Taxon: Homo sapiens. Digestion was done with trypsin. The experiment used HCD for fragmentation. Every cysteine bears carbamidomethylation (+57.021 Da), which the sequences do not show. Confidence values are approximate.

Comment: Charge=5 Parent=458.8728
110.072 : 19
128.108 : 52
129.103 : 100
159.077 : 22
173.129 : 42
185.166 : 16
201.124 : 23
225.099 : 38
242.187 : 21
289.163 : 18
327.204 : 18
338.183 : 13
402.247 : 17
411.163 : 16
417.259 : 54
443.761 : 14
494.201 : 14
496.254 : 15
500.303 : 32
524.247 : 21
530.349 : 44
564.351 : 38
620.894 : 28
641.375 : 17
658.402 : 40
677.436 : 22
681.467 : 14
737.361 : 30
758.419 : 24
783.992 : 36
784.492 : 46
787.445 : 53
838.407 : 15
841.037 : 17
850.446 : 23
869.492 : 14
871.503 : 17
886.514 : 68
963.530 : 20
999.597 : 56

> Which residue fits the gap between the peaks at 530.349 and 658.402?
The difference is 128.053, which corresponds to glutamine (Q), residue mass 128.059.

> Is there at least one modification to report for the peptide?
No reportable modification.

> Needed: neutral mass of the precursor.
The value is 2289.328 Da, the product of (m/z − 1.00728) and 5.

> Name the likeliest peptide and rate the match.
VTGESHIGGVLLKIVEQINRK [0.99]

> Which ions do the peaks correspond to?
y1-H2O (129.103) | y7 (886.514) | y8 (999.597) | y3 (417.259) | y6 (787.445) | y14^2+i (784.492) | y4 (530.349) | a2 (173.129) | y5 (658.402) | y9^2 (564.351) | int SH (225.099) | y14^2 (783.992) | y8^2 (500.303) | y10^2 (620.894) | b2 (201.124) | y11^2 (677.436) | int TG (159.077) | int LK (242.187) | H immonium (110.072) | int IGGV (327.204) | y5-NH3 (641.375) | int GESH (411.163) | b9 (838.407) | y7^2 (443.761) | y7-NH3 (869.492) | int SHI (338.183)